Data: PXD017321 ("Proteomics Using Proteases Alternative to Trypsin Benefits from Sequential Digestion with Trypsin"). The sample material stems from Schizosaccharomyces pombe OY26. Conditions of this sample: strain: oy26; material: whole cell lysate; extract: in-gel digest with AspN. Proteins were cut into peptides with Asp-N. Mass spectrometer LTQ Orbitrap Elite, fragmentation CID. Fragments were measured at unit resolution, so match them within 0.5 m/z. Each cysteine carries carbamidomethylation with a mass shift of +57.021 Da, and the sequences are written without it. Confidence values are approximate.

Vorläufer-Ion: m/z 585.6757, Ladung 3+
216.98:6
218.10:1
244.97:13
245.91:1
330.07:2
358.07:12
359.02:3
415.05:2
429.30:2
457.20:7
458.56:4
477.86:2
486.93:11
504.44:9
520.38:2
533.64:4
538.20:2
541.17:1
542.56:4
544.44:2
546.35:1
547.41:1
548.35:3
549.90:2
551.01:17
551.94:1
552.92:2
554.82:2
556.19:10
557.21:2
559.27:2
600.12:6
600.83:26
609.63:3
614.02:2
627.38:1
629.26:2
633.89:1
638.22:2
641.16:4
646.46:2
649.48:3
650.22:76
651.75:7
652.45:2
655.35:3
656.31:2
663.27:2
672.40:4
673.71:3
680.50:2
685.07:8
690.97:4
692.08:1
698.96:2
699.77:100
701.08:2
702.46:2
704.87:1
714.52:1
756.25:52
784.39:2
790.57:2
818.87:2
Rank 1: DEIVVVQGSRAGVVKAK
Chance of being right: 99%
PTMs: none
Molecular formula: C76H135N23O24
Mass error: +0.1 ppm
Matched intensity: 75%
Cleavages seen: 7 of 16
Protein's organism: Schizosaccharomyces pombe
Neutral mass: 1754.005 Da
Order not shown by the fragments: D1-E2, G8-R10, A11-K17
Peaks accounted for:
y14²⁺: 699.77
y13²⁺: 650.22
y15²⁺: 756.25
y12²⁺: 600.83
y11²⁺: 551.01
b2: 244.97
b3: 358.07
y10²⁺: 486.93
b5: 556.19
y15³⁺: 504.44
b4: 457.20
a2: 216.98
y7: 672.40
b3+i: 359.02
b5+i: 557.21